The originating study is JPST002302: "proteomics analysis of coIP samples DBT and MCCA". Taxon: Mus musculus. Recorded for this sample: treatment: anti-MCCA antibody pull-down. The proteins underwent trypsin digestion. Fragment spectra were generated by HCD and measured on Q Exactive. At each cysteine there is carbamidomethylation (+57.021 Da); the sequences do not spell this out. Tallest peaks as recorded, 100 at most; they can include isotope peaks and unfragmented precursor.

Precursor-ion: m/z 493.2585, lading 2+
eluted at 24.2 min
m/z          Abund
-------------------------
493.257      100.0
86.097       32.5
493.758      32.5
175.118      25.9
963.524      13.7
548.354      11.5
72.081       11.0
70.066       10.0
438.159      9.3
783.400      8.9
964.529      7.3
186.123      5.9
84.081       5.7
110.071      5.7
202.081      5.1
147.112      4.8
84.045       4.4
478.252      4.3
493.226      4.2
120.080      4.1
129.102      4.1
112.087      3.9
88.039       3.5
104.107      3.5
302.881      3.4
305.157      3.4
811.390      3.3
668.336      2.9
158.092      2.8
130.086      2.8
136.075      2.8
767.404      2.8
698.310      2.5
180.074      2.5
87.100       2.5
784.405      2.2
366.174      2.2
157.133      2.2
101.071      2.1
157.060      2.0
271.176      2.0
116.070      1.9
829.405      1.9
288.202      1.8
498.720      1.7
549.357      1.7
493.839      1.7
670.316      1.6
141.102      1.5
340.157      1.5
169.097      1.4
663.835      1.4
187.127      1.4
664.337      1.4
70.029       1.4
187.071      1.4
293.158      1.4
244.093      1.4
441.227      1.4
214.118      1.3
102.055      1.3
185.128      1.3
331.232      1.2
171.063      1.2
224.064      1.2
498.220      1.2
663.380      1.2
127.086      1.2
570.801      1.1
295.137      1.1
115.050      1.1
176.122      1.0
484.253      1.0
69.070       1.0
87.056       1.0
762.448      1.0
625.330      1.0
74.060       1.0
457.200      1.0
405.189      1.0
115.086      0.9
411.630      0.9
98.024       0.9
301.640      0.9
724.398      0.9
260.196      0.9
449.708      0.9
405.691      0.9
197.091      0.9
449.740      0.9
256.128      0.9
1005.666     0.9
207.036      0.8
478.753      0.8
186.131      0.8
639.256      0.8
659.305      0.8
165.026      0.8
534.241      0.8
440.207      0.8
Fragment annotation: -
Candidate: no confident match